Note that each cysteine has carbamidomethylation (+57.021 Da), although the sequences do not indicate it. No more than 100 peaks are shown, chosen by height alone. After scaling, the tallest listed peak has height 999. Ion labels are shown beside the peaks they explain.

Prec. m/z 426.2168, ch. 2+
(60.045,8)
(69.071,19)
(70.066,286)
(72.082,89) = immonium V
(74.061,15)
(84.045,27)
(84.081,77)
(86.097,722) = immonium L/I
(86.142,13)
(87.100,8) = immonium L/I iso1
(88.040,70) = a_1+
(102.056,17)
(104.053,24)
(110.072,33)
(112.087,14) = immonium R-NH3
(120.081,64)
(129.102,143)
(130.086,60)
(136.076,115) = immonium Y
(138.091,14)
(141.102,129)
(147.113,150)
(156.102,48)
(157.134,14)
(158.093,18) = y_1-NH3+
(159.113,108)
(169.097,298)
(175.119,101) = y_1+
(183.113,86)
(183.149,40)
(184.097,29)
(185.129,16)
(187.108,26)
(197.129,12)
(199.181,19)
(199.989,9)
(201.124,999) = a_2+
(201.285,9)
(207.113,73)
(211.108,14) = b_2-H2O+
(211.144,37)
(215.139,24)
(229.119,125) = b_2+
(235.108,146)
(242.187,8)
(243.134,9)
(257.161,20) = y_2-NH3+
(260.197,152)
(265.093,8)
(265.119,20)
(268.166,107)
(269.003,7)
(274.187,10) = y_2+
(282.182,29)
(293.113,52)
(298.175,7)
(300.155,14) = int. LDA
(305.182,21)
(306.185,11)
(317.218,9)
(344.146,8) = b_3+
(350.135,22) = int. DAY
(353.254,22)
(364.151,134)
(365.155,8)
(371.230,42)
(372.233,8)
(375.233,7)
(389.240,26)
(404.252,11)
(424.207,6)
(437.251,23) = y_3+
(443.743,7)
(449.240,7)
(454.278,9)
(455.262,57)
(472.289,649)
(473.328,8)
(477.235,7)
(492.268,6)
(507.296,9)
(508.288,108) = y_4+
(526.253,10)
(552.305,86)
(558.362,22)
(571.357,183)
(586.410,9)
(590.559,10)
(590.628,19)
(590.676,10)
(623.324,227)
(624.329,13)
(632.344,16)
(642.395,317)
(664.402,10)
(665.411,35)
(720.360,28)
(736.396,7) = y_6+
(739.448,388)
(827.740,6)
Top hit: DLDAYVR (98%)
Modifications: none
Formula: C37H58N10O13
Precursor error: +0.7 ppm
Intensity explained: 34%
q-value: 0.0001
Order taken from the database: none
Probably co-isolated: IPAVPSIR, charge 2, m/z 426.77; its peaks: b_2+ 211.144, b_3+ 282.182, y_3+ 375.233, y_4+ 472.289, y_5+ 571.357, y_6+ 642.395, y_7+ 739.448

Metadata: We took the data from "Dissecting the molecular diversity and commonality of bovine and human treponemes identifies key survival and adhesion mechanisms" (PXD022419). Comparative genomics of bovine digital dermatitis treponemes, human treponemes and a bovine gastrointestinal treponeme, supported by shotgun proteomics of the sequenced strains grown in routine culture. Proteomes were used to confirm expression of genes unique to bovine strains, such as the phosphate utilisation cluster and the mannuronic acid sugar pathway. Experimental condition: organism: Treponema phagedenis; material: cell pellet. Proteins were digested with trypsin. Acquired on Q Exactive.